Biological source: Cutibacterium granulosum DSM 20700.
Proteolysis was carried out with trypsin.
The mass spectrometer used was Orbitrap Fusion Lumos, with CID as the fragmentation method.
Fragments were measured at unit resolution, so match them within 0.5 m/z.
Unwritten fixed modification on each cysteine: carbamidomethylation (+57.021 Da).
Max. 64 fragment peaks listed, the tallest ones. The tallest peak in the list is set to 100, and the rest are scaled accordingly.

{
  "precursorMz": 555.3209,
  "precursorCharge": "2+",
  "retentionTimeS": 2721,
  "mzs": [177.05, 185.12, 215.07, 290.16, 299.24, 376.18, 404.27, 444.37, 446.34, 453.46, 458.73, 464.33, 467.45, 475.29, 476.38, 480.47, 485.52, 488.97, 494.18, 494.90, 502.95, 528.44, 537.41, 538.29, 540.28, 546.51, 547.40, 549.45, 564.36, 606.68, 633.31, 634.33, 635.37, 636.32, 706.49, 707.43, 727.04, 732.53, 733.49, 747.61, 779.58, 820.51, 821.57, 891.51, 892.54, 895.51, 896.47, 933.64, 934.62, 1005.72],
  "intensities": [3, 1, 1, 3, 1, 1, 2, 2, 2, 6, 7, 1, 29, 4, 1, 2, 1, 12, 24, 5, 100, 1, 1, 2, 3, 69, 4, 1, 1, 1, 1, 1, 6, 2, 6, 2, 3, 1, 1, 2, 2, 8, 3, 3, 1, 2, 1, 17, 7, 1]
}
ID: TLVHLAANLAS [99%]
Mods: none | Mass error: +2.9 ppm
Fragment matches: 502.95 is b10^2, 546.51 is p-18^2, 467.45 is b9^2, 933.64 is b9, 820.51 is b8, 934.62 is b9 isotope, 706.49 is b7, 635.37 is b6, 475.29 is y5, 290.16 is y3, 821.57 is b8 isotope, 177.05 is y2, 404.27 is y4, 895.51 is y9, 707.43 is b7 isotope, 636.32 is b6 isotope, 476.38 is y5 isotope, 564.36 is b5, 896.47 is y9 isotope